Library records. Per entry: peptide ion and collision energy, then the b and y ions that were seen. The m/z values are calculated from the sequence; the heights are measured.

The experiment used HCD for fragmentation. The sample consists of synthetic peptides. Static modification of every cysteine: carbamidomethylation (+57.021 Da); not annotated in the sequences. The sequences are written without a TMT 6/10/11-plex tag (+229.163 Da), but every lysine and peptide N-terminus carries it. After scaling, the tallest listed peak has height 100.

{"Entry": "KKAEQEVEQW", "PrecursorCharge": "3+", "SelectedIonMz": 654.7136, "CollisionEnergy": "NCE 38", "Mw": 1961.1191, "Mz": [205.097, 294.218, 333.156, 472.847, 508.365, 572.886, 587.428, 636.916, 701.437, 750.971, 815.493, 879.522], "I": [23, 1, 4, 4, 4, 19, 3, 21, 100, 28, 34, 8], "label": ["y1+", "b1++", "y2+", "b2++", "b3++", "b4++", "b1+", "b5++", "b6++", "b7++", "b8++", "b9++"]}

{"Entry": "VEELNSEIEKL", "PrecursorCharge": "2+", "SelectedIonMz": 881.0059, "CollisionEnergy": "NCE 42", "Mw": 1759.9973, "Mz": [329.239, 458.281, 489.360, 587.324, 618.402, 700.408, 731.486, 814.451, 815.459, 860.529, 901.483, 947.561, 1030.525, 1061.604, 1143.609, 1174.688, 1272.652, 1303.731, 1432.773], "I": [100, 86, 57, 89, 33, 30, 20, 25, 17, 6, 15, 10, 29, 11, 10, 6, 8, 3, 3], "label": ["b1+", "b2+", "y2+", "b3+", "y3+", "b4+", "y4+", "b5+", "b10++", "y5+", "b6+", "y6+", "b7+", "y7+", "b8+", "y8+", "b9+", "y9+", "y10+"]}

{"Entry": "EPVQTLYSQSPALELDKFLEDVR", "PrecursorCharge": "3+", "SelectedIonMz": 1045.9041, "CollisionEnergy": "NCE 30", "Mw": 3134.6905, "Mz": [175.119, 274.187, 359.213, 389.214, 456.266, 518.257, 555.334, 568.337, 625.851, 631.341, 682.393, 683.393, 778.409, 784.440, 803.456, 887.501, 897.524, 931.017, 995.046, 1038.562, 1060.588, 1120.094, 1135.667, 1147.620, 1176.636, 1179.651, 1227.160, 1250.694, 1253.186, 1275.678, 1291.189, 1309.728, 1362.710, 1374.249, 1389.250, 1431.762, 1481.297, 1492.821, 1530.800, 1772.927, 1773.995, 1861.027], "I": [10, 100, 43, 5, 2, 2, 8, 46, 2, 4, 6, 11, 3, 10, 3, 13, 15, 6, 5, 6, 12, 10, 8, 6, 7, 3, 9, 3, 4, 4, 4, 2, 13, 7, 38, 77, 7, 5, 3, 3, 13, 3], "label": ["y1+", "y2+", "b1+", "y3+", "b2+", "y4+", "b3+", "y7++", "y8++", "y5+", "y9++", "b4+", "y6+", "b5+", "y11++", "y13++", "b6+", "y14++", "y15++", "y16++", "b7+", "y17++", "y7+", "b8+", "y18++", "b17++", "y19++", "y8+", "b18++", "b9+", "y20++", "b19++", "b10+", "b20++", "y22++", "b21++", "b22++", "y10+", "b12+", "b14+", "y13+", "y14+"]}

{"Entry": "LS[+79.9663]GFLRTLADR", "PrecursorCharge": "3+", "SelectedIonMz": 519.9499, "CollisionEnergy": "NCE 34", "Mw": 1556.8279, "Mz": [175.119, 290.146, 343.254, 361.183, 366.212, 422.754, 474.267, 492.267, 496.288, 510.253, 524.799, 575.315, 692.365], "I": [100, 3, 9, 13, 6, 13, 16, 5, 3, 3, 43, 33, 11], "label": ["y1+", "y2+", "b1+", "y3+", "y6++", "y7++", "y4+", "b6++", "y8++", "b2+", "y9++", "y5+", "b10++"]}

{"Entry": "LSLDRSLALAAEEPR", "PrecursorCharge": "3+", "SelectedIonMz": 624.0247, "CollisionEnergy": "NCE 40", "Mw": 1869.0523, "Mz": [175.119, 272.172, 343.254, 401.214, 407.753, 430.286, 543.329, 599.871, 601.294, 606.838, 635.390, 658.397, 670.909, 672.331, 735.430, 785.415, 799.951, 848.478, 856.452, 969.536, 1056.568, 1085.652], "I": [51, 100, 20, 6, 9, 7, 5, 16, 6, 8, 24, 16, 15, 11, 19, 11, 8, 5, 14, 5, 8, 3], "label": ["y1+", "y2+", "b1+", "y3+", "b5++", "b2+", "b8++", "b9++", "y5+", "y11++", "b10++", "b4+", "b11++", "y6+", "b12++", "y7+", "b13++", "b14++", "y8+", "y9+", "y10+", "b8+"]}